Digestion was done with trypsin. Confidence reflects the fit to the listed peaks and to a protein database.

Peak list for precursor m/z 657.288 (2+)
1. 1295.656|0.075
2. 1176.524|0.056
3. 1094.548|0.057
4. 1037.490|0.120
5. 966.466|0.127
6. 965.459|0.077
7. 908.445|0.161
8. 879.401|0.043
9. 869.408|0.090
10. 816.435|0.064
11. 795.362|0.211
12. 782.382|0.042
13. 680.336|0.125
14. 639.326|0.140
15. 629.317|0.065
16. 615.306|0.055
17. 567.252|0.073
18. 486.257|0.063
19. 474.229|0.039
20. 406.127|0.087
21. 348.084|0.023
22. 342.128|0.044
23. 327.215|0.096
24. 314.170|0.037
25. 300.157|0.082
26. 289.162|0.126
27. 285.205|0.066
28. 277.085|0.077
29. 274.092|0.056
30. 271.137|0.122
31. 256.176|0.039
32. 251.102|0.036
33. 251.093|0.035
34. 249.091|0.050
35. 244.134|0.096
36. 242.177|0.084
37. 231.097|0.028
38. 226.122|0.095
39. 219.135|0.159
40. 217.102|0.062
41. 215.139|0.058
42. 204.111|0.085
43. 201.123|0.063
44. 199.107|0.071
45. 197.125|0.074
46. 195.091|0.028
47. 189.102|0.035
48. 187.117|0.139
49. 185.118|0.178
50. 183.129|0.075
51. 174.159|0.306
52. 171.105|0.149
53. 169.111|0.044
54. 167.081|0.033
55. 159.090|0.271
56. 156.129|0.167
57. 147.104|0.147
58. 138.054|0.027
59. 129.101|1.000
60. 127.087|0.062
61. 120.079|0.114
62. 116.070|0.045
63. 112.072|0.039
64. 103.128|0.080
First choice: M(ox)EEIDLYDNR (very high)
Modifications: oxidation on M1
Molecular formula: C54H84N14O22S
Calculated mass: 1312.5605 Da
Explained intensity: 17%
Cleavages seen: 6 of 9
Neutral mass: 1312.561 Da
Stretches of unproven order: M1-E2, Y7-D8, N9-R10
What each peak is:
795.362 y6
908.445 y7
289.162 y2
680.336 y5
1037.490 y8
406.127 b3
277.085 b2
567.252 y4
249.091 a2
342.128 b3-CH4SO